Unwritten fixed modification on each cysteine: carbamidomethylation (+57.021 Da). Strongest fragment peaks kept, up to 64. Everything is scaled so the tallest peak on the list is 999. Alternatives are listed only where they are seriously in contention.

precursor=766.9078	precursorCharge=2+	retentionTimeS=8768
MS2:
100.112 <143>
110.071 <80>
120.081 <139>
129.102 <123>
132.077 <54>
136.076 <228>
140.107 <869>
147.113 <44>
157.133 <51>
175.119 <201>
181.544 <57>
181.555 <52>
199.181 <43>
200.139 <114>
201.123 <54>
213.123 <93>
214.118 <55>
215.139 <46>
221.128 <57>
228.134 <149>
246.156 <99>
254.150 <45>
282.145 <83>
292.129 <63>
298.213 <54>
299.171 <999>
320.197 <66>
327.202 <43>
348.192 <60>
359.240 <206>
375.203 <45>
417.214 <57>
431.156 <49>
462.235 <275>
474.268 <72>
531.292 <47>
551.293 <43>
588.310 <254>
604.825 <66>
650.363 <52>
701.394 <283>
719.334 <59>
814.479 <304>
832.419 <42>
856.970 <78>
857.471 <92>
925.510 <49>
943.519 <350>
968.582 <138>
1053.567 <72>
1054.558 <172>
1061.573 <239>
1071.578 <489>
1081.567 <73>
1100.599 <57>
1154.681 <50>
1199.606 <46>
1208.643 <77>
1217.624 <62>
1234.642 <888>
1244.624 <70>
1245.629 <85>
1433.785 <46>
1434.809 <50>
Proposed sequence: NK(prop)YQELINDIAR
Confidence: 90%
PTMs: propionylation on K2 | Calculated monoisotopic mass: 1531.7995 Da | Mass error: +1.0 ppm | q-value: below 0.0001 | Protein match: Ras GTPase-activating-like protein IQGAP1 (IQGAP1, P46940) | Neutral mass: 1531.801 Da | Residues the ladder does not order: N1-K2
Peak assignments: 299.171 b2, 1234.642 y10, 1071.578 y9, 943.519 y8, 814.479 y7, 701.394 y6, 462.235 b3, 588.310 y5, 136.076 Y immonium, 359.240 y3, 175.119 y1, 1054.558 y9-NH3, 228.134 IN internal, 200.139 IN-CO internal, 246.156 y2, 282.145 b2-NH3, 474.268 y4, 1053.567 y9-H2O, 320.197 K(prop)Y-CO internal, 292.129 YQ internal, 1217.624 y10-NH3, 348.192 K(prop)Y internal, 719.334 b5, 925.510 y8-H2O, 832.419 b6

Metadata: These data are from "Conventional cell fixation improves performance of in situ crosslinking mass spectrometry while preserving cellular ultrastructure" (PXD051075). Organisms in this study: Escherichia coli and Homo sapiens. Sample details: strain: A549; material: cells; treatment: 4% formaldehyde fixation; dose: 1 mM labeling reagent; time: 30 min labeling; medium: Ham's F-12K with 10% FBS. Protease used: trypsin. Recorded with HCD fragmentation (instrument: Orbitrap Eclipse).